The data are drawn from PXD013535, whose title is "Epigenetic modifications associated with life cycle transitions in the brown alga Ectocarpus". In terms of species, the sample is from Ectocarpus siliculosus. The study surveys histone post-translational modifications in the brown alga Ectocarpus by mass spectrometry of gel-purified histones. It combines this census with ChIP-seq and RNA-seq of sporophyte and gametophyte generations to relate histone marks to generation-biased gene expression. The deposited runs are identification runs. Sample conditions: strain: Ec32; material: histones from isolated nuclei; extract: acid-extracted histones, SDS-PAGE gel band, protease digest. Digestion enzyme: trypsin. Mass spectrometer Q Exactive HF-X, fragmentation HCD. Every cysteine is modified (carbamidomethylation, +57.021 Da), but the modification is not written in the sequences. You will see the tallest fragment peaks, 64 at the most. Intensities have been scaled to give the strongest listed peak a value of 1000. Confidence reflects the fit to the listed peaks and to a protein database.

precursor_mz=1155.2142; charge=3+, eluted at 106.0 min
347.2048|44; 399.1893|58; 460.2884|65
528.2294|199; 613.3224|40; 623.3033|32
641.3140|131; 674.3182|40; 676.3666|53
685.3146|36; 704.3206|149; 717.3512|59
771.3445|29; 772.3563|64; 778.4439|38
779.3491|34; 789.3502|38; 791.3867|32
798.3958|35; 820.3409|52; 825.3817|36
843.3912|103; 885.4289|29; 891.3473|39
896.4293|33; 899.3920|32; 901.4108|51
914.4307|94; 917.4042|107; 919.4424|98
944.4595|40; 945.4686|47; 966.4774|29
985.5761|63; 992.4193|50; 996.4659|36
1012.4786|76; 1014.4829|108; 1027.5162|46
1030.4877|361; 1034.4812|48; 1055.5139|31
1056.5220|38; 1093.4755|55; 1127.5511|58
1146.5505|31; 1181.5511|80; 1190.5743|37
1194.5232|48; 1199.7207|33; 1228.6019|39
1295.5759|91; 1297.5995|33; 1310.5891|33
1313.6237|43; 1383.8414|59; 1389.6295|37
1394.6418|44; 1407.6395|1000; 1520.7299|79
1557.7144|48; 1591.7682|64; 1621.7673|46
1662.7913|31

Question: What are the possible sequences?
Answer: M(+15.99)LQDGIDGAIPSVDELMAAIPEFDQDTDIATR
Posterior probability: 0.99
Alternatives: none close

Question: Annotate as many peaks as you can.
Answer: 1407.64 = y12, 1030.49 = b10, 528.23 = int(PSVDE), 704.32 = y12(2+), 641.31 = int(PSVDEL), 917.40 = b9, 919.44 = y8, 1181.55 = y10, 1520.73 = y13, 1012.48 = b10-H2O, 460.29 = y4, 1591.77 = y14, 399.19 = int(PSVD), 1127.55 = b11, 676.37 = y6, 1034.48 = y9, 1557.71 = b15, 945.47 = y17-NH3(2+), 347.20 = y3, 1313.62 = b13, 674.32 = b6, 789.35 = b7, 1389.63 = y12-H2O, 1310.59 = y11, 899.39 = b9-H2O, 791.39 = y7, 1662.79 = y15, 771.34 = b7-H2O

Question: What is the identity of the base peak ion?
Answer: The m/z 1407.6395 peak is y12, meaning the last 12 residues (PEFDQDTDIATR), charge 1+.

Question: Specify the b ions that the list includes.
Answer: b6, b7, b9, b10, b11, b13 and b15.